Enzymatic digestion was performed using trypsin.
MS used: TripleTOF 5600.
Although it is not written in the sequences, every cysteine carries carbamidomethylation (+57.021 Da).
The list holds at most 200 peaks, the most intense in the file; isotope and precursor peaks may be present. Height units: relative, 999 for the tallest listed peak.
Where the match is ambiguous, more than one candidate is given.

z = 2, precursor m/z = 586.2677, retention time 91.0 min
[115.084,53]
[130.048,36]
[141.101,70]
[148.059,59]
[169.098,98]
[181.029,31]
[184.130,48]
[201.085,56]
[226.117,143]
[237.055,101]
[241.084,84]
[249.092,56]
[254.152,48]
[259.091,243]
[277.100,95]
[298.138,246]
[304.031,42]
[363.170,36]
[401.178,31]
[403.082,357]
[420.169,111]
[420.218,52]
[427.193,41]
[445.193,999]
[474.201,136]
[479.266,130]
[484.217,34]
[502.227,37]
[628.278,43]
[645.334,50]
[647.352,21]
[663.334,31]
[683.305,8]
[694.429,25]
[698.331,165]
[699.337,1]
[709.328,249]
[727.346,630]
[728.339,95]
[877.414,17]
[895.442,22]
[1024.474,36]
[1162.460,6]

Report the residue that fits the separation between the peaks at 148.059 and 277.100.
The distance between the peaks is 129.041, which fits the residue mass of glutamate (E), 129.043.

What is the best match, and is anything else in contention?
{"M(ox)TPQPGVPAEE": "very high"}

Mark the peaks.
445.193 y4+, 727.346 b7+, 709.328 b7-H2O+, 298.138 int. PAE, 259.091 y2-H2O+, 698.331 y7+, 226.117 int. PQ, 474.201 b4+, 169.098 int. PA, 277.100 y2+, 141.101 int. PA-CO, 148.059 y1+, 249.092 b2+, 254.152 int. PGV, 628.278 b6+, 1024.474 b10+, 130.048 y1-H2O+, 895.442 b9+, 877.414 b9-H2O+, 699.337 y7+ iso1